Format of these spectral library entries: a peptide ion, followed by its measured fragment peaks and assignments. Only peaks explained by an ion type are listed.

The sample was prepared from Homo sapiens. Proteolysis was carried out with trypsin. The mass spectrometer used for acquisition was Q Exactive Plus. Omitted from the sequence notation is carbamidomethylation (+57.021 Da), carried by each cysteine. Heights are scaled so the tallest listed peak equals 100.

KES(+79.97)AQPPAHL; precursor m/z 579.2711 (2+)
240.134(11) b2-H2O
258.144(13) b2
266.150(4) int. PPA
269.160(25) y2
437.250(7) y4
464.736(16) b9-H3PO4^2
526.262(12) b5-H3PO4
530.281(100) parent-H3PO4^2
534.304(81) y5
624.239(14) b5
791.406(30) b8-H3PO4
889.376(19) b8
Probability: 99%

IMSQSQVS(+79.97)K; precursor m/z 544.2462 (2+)
129.102(9) y1-H2O
147.112(2) y1
216.098(10) int. SQ
217.136(57) a2
219.081(2) int. MS
245.131(10) b2
314.112(3) y2
315.203(9) y3-H3PO4
413.176(3) y3
530.297(19) y5-H3PO4
745.382(100) y7-H3PO4
843.364(11) y7
876.420(24) y8-H3PO4
Probability: 99%

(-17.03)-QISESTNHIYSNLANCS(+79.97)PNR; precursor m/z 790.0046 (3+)
136.075(49) Y immonium
175.119(19) y1
197.128(20) a2
199.070(31) int. SE-H2O
202.082(18) int. SN
217.081(34) int. SE
299.171(18) int. NLA
312.154(22) b3
386.213(68) y3
423.188(14) b4-H2O
440.188(14) int. STNH
455.234(19) y4-H3PO4
615.263(34) y5-H3PO4
729.305(70) y6-H3PO4
735.843(42) b13^2
800.343(84) y7-H3PO4
810.258(15) y6-NH3
827.284(62) y6
852.383(17) a8
880.378(65) b8
898.317(61) y7
993.460(87) b9
1114.504(15) y10-H3PO4
1156.520(60) b10
1225.552(29) b11-H2O
1243.547(13) b11
1339.578(26) b12-H2O
1357.597(100) b12
Probability: 99%